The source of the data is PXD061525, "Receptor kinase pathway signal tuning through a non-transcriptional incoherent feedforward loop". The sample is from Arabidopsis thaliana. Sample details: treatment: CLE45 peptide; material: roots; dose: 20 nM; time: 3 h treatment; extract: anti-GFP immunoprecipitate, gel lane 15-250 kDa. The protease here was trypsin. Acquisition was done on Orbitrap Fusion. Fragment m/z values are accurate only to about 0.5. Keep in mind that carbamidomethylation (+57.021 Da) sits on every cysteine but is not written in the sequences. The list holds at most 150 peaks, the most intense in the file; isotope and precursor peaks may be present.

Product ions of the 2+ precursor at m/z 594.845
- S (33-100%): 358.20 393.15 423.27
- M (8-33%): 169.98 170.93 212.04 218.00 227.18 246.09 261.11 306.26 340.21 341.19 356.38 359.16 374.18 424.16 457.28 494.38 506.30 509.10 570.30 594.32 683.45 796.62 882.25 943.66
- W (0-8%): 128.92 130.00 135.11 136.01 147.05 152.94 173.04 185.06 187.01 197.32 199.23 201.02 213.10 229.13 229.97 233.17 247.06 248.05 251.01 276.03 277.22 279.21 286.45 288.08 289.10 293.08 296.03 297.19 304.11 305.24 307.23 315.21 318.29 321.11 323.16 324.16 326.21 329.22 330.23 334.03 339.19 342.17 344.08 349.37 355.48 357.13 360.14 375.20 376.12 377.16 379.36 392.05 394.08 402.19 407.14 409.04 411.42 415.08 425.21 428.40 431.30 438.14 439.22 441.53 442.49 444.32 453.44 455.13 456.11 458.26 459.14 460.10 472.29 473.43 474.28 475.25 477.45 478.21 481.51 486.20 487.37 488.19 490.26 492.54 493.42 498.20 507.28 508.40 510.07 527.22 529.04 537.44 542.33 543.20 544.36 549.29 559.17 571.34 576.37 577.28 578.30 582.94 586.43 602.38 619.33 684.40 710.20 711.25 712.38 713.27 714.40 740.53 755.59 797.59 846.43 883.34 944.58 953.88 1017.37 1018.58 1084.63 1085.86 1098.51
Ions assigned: 147.05 y1 +K | 261.11 y2 +N | 358.20 y3 +P | 457.28 y4 +V | 570.30 y5 +L | 683.45 y6 +I | 796.62 y7 +I | 943.66 y8 +F | 246.09 b2 +NM | 393.15 b3 +F | 506.30 b4 +I | 619.33 b5 +I | 340.21 y3-H2O | 341.19 y3-NH3 | 229.13 b2-NH3 | 714.40 b6-H2O | 218.00 a2 | 478.21 a4 | 359.16 y3 isotope | 394.08 b3 isotope | 458.26 y4 isotope | 507.28 b4 isotope | 571.34 y5 isotope | 684.40 y6 isotope | 797.59 y7 isotope | 944.58 y8 isotope
Proposed sequence: NMFIILVPNK
Confidence: 99%
Mods: none
Formula: C56H93N13O13S
Calculated monoisotopic mass: 1187.6737 Da
Share of listed intensity explained: 40%
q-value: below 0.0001
Observed mass: 1187.675 Da
Order taken from the database: N1-M2